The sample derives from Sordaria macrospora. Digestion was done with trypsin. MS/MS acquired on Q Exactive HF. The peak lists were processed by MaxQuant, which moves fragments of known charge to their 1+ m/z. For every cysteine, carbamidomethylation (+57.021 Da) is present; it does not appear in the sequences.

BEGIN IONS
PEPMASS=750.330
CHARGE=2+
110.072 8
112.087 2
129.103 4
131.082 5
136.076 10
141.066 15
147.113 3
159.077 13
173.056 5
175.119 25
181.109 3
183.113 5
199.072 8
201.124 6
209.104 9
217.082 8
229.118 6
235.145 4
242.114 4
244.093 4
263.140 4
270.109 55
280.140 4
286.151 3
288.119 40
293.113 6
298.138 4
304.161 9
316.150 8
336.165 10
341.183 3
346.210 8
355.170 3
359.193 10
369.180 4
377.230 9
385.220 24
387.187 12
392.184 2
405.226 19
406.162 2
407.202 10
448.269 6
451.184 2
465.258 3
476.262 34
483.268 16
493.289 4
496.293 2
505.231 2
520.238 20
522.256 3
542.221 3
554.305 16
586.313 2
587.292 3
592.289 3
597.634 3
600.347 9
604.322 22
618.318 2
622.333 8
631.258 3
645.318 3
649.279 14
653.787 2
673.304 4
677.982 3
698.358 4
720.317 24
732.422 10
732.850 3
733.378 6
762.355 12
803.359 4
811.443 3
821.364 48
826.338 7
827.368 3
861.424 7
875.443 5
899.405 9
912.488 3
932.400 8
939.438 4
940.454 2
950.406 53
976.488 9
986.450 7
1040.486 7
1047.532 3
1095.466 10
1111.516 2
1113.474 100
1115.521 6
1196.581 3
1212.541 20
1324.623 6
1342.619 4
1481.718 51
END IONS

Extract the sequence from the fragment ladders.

In neutral form, the 2+ precursor at m/z 750.330 has a mass of 1498.645 Da.

From a start of water plus a proton (19.018), the y ions read from the C-terminal end:
y1 175.119: +156.101 = R
y2 304.161: +129.042 = E
y4 520.238: +216.077 = a mass that would fit D + T, or E + S
y5 649.279: +129.041 = E
y6 720.317: +71.038 = A
y7 821.364: +101.047 = T
y8 950.406: +129.042 = E
y9 1113.474: +163.068 = Y
y10 1212.541: +99.067 = V
Step from the final y ion to the whole peptide (MH+): 287.11 = a mass that would fit T + W

b series from the N-terminal end, starting value H+ (1.007):
b2 159.077: +158.070 = a mass that would fit A + S, or G + T
b3 288.119: +129.042 = E
b4 387.187: +99.068 = V

What the steps support is [158.070 Da]EVYETAE[216.077 Da]ER; they leave the rest open.

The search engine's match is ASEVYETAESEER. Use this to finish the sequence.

AS weighs 158.069, for the gap of 158.070.
SE weighs 216.075, for the gap of 216.077.
The peptide's calculated mass is 1498.642 Da.

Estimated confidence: 0.99
What each peak is: {"112.087": "imm(R-NH3)", "131.082": "a2", "136.076": "imm(Y)", "141.066": "b2-H2O", "159.077": "b2", "175.119": "y1", "199.072": "SE-H2O internal", "201.124": "EV-CO internal", "217.082": "SE internal", "229.118": "EV internal", "235.145": "VY-CO internal", "263.140": "VY internal", "270.109": "b3-H2O", "286.151": "y2-H2O", "288.119": "b3", "293.113": "YE internal", "298.138": "SEV-H2O internal", "304.161": "y2", "316.150": "SEV internal", "359.193": "a4", "369.180": "b4-H2O", "387.187": "b4", "392.184": "EVY internal", "520.238": "y4", "649.279": "y5", "720.317": "y6", "803.359": "y7-H2O", "821.364": "y7", "932.400": "y8-H2O", "950.406": "y8", "1095.466": "y9-H2O", "1113.474": "y9", "1212.541": "y10"}